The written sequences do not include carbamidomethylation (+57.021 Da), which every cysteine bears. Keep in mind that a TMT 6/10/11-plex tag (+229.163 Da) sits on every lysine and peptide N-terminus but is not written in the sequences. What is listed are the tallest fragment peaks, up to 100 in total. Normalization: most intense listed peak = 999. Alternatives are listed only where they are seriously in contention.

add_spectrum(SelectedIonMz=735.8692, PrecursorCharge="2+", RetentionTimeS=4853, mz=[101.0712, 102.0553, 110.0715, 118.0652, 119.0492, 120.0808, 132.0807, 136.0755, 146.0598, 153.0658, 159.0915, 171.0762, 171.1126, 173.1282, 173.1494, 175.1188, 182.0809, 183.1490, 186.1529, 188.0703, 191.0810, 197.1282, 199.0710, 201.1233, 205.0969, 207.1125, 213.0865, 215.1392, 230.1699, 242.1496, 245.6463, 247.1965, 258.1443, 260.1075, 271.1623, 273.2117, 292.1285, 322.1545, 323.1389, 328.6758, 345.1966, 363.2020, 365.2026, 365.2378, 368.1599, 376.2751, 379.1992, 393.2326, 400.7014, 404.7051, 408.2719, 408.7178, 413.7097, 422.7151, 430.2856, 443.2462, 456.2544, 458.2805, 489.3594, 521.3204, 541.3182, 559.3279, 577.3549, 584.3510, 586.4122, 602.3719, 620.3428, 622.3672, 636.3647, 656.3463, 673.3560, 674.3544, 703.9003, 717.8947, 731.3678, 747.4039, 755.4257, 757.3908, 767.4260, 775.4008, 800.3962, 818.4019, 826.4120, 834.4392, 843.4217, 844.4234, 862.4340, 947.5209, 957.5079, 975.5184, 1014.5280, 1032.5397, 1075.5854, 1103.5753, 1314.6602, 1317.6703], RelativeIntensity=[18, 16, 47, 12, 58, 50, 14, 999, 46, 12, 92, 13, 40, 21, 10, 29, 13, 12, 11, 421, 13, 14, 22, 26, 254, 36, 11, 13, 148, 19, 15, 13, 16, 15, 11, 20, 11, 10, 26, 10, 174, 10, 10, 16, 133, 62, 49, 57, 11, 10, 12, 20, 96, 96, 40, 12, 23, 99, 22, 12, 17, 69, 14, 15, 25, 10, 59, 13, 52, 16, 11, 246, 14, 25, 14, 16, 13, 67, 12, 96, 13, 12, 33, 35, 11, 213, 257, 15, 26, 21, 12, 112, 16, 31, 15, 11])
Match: DITDTSIGAYW - 99%
Calculated mass: 1469.7241 Da
Mass error: -0.2 ppm
Share of listed intensity explained: 64%
Organism: Homo sapiens
Measured neutral mass: 1469.724 Da
Residues the ladder does not order: none
Identified fragments: [(136.0755, "imm Y"), (159.0915, "imm W"), (171.1126, "int. IG"), (173.1282, "int. SI-CO"), (197.1282, "int. IT-H2O"), (201.1233, "int. SI"), (205.0969, "y1+"), (215.1392, "int. IT"), (230.1699, "intact tag"), (242.1496, "int. IGA"), (258.1443, "int. SIG"), (292.1285, "int. GAY"), (345.1966, "b1+"), (368.1599, "y2+"), (430.2856, "a2+"), (458.2805, "b2+"), (541.3182, "b3-H2O+"), (559.3279, "b3+"), (656.3463, "b4-H2O+"), (674.3544, "b4+"), (747.4039, "a5+"), (757.3908, "b5-H2O+"), (775.4008, "b5+"), (834.4392, "a6+"), (844.4234, "b6-H2O+"), (862.4340, "b6+"), (947.5209, "a7+"), (957.5079, "b7-H2O+"), (975.5184, "b7+"), (1014.5280, "b8-H2O+"), (1032.5397, "b8+"), (1075.5854, "a9+"), (1103.5753, "b9+")]

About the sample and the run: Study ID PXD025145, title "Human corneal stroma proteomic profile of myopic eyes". Species: Homo sapiens. Enzymatic digestion was performed using trypsin. The spectra come from Q Exactive, and fragmentation was by HCD.